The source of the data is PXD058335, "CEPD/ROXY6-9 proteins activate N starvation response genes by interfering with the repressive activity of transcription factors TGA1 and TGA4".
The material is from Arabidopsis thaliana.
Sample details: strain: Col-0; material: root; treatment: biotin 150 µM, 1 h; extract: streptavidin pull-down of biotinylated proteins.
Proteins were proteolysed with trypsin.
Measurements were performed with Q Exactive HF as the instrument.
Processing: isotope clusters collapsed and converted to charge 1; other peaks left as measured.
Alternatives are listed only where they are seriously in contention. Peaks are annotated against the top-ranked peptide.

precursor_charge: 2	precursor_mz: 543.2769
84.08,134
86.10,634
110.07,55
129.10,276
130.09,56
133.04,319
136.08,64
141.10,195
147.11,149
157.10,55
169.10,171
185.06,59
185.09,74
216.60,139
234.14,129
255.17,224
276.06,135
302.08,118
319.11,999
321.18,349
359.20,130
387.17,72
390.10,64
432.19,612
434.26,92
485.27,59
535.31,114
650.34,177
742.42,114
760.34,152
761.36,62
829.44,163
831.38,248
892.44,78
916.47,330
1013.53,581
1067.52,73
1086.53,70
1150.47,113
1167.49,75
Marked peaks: y1 +K 147.11, y7 760.34, y8 +A 831.38, b2 +[Formyl]-IL 255.17, y1-H2O 129.10, y1-NH3 130.09, immonium K-NH3 84.08, immonium L/I 86.10, immonium H 110.07, immonium C(cam) 133.04
Likeliest peptide: [Formyl]-ILAGTC[Carbamidomethyl]HSAK
Estimated confidence: very low
Also possible: -